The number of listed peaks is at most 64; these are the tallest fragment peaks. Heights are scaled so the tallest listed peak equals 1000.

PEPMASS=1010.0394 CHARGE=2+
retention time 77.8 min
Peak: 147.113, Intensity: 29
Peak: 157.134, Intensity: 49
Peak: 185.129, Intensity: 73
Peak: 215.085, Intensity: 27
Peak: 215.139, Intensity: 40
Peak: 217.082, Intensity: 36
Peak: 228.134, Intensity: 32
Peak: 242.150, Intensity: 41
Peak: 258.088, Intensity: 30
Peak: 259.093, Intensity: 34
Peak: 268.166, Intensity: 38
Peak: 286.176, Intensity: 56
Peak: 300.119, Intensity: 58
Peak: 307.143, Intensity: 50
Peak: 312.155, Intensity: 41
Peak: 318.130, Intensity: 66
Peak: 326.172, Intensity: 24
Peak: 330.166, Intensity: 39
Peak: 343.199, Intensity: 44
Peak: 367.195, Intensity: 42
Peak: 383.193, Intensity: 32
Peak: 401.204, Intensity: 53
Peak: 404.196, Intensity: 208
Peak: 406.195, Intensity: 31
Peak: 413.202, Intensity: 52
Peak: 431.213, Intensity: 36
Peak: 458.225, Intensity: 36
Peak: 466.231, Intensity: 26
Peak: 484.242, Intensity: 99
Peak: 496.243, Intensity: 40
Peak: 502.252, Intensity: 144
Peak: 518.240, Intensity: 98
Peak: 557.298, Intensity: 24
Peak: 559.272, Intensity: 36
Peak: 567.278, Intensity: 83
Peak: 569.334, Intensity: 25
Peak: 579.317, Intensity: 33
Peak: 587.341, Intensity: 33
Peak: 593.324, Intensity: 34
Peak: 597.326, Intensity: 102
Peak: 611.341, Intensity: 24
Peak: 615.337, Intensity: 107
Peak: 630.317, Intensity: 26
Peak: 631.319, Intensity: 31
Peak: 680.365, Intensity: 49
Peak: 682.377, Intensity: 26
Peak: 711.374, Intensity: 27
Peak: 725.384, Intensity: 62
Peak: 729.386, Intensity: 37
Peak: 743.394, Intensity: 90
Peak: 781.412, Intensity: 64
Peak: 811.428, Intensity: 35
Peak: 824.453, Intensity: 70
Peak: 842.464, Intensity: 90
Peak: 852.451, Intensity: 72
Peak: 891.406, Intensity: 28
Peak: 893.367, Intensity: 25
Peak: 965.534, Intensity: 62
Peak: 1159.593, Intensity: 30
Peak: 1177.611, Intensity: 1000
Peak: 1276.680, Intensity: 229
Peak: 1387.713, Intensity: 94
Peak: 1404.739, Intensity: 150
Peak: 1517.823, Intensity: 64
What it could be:
#1 ALTDTLQVPDIATLAEGYK (almost certain, 99%)
Mods: none
Matched intensity: 79%
Bonds covered: 15 of 18
From protein: Serpin domain-containing protein (PSYICH_LOCUS9422, A0A9P0D215)
Position in protein: 118-136
Protein's organism: Psylliodes chrysocephalus
Measured neutral mass: 2018.064 Da
Order not fixed by the main ion series: A1-L2, P9-D10, G17-Y18
Peak annotations: 147.11 [y1] | 367.20 [y3] | 496.24 [y4] | 567.28 [y5] | 680.37 [y6] | 781.41 [y7] | 852.45 [y8] | 965.53 [y9] | 1177.61 [y11] | 1276.68 [y12] | 1404.74 [y13] | 1517.82 [y14] | 185.13 [b2] | 286.18 [b3] | 401.20 [b4] | 502.25 [b5] | 615.34 [b6] | 743.39 [b7] | 842.46 [b8] | 1159.59 [y11-H2O] | 1387.71 [y13-NH3] | 268.17 [b3-H2O] | 383.19 [b4-H2O] | 484.24 [b5-H2O] | 597.33 [b6-H2O] | 725.38 [b7-H2O] | 824.45 [b8-H2O] | 157.13 [a2] | 587.34 [a6] | 215.14 [int. LT] | 217.08 [int. TD] | 228.13 [int. QV] | 242.15 [int. LQ] | 300.12 [int. TDT-H2O] | 312.16 [int. VPD] | 318.13 [int. TDT] | 326.17 [int. PDI] | 330.17 [int. LTD] | 343.20 [int. TLQ] | 431.21 [int. LTDT] | 458.23 [int. DTLQ] | 611.34 [int. PDIATL]

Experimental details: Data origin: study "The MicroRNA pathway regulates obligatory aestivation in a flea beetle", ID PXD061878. In terms of species, the sample is from Psylliodes chrysocephalus. The sample: material: whole body, adult females (pool of 4). Enzyme: trypsin. Acquisition details: instrument Q Exactive, fragmentation HCD.